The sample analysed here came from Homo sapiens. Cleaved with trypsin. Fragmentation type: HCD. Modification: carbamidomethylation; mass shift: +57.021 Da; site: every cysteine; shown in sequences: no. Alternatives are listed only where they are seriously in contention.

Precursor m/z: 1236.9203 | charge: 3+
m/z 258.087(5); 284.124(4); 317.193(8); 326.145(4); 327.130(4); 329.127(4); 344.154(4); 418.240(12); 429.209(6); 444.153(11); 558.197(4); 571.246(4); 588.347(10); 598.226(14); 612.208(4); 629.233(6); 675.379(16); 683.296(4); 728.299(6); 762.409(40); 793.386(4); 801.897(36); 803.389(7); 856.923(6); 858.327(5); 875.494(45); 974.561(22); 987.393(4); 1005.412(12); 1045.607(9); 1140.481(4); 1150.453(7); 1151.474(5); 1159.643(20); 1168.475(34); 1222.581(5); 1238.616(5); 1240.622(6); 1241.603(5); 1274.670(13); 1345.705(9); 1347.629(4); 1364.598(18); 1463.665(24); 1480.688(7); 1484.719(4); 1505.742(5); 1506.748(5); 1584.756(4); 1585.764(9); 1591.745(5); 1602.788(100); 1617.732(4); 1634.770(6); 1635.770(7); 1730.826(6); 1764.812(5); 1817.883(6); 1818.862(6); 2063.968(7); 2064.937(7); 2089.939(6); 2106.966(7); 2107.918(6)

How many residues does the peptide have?
It contains 33 residues.

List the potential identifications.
{"EAMEHPYFYPVVK(carb)EQSQPCADNAVLSSGLTAAR": "very strong, 99%"}

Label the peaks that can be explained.
  1602.788 y16
  875.494 y9
  762.409 y8
  801.897 y16^2+
  1168.475 b9
  1463.665 b12
  974.561 y10
  1159.643 y12
  1364.598 b11
  675.379 y7
  598.226 b5
  1274.670 y13
  1005.412 b8
  418.240 y4
  444.153 int(PCAD)
  588.347 y6
  1345.705 y14
  1045.607 y11
  1585.764 y16-17
  317.193 y3
  1635.770 b13 M+1
  2106.966 b17
  1817.883 y18
  856.923 y17-18^2+
  2089.939 b17-17
  629.233 int(PCADNA)
  1634.770 b13
  429.209 int(K(carb)EQ)
  1506.748 y15 M+1
  1505.742 y15
  344.154 int(QSQ)
  793.386 y16-17^2+
  558.197 int(PCADN)
  1140.481 a9
  329.127 int(PCA)
  326.145 int(QSQ-18)
  987.393 b8-18
  1617.732 b13-17